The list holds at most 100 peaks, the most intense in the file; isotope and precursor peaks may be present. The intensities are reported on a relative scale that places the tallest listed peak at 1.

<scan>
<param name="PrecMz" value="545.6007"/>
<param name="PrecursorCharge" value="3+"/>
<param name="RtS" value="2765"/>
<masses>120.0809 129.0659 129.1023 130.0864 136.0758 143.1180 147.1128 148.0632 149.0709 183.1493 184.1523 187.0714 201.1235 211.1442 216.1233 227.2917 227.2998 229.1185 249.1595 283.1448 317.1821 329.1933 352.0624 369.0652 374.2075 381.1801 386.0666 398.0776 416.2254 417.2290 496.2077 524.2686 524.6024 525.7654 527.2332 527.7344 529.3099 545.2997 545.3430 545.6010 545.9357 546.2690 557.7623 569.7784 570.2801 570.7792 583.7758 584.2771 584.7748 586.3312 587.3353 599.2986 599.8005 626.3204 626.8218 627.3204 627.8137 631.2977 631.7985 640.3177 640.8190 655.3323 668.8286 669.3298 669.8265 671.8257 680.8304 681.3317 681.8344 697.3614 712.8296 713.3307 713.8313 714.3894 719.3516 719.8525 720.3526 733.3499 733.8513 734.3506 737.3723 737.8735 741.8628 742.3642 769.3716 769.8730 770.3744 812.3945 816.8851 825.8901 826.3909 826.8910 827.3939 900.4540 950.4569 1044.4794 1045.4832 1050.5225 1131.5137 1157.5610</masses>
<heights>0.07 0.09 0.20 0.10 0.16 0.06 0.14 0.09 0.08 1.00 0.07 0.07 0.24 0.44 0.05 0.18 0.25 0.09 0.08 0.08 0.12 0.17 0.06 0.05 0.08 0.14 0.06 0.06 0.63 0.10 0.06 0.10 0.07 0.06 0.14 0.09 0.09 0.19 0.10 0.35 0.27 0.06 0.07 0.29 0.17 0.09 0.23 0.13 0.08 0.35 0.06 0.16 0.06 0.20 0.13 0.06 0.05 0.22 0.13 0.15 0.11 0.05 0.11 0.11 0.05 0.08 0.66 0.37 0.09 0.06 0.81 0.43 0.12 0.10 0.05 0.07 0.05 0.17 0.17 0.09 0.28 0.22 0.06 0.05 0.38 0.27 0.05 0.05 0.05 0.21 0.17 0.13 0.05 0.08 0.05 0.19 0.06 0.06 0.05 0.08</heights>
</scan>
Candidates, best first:
* PLYFADRLYDSM[Oxidation]K [99%]
Molecular formula: C75H111N17O22S; Calculated monoisotopic mass: 1633.7810 Da; Explained intensity: 51%; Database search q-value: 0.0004; Source protein: Annexin A2 (ANXA2, P07355); Residues: 267-279; Species: Homo sapiens; Precursor neutral mass: 1633.780 Da
Peak labels: {"120.0809": "immonium F", "129.1023": "y1-H2O", "130.0864": "y1-NH3", "136.0758": "immonium Y", "147.1128": "y1", "183.1493": "a2", "184.1523": "a2 isotope", "211.1442": "b2", "317.1821": "y3-CH4SO", "374.2075": "b3", "381.1801": "y3", "496.2077": "y4", "524.2686": "parent-CH4SO+++", "524.6024": "parent-CH4SO+++ isotope", "525.7654": "y9-CH4SO++", "545.6010": "parent+++", "545.9357": "parent+++ isotope", "546.2690": "parent+++ 2nd isotope", "557.7623": "y9++", "599.2986": "y10-CH4SO++", "599.8005": "y10-CH4SO++ isotope", "627.8137": "b10++", "631.2977": "y10++", "631.7985": "y10++ isotope", "680.8304": "y11-CH4SO++", "681.3317": "y11-CH4SO++ isotope", "681.8344": "y11-CH4SO++ 2nd isotope", "712.8296": "y11++", "713.3307": "y11++ isotope", "713.8313": "y11++ 2nd isotope", "737.3723": "y12-CH4SO++", "737.8735": "y12-CH4SO++ isotope", "769.3716": "y12++", "769.8730": "y12++ isotope", "770.3744": "y12++ 2nd isotope", "1050.5225": "y9-CH4SO"}

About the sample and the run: Biological source: Homo sapiens. Carotid endarterectomy specimens from symptomatic and asymptomatic patients were dissected into the maximally diseased plaque zone and adjacent marginal zones. Extracellular vesicles were isolated from each region and profiled by label-free proteomics alongside a subset of intact tissues. The aim is to see how the plaque vesicle proteome differs by symptom status and tissue region. The sample was digested using trypsin. Spectra were acquired by HCD fragmentation; the instrument was Orbitrap Exploris 480.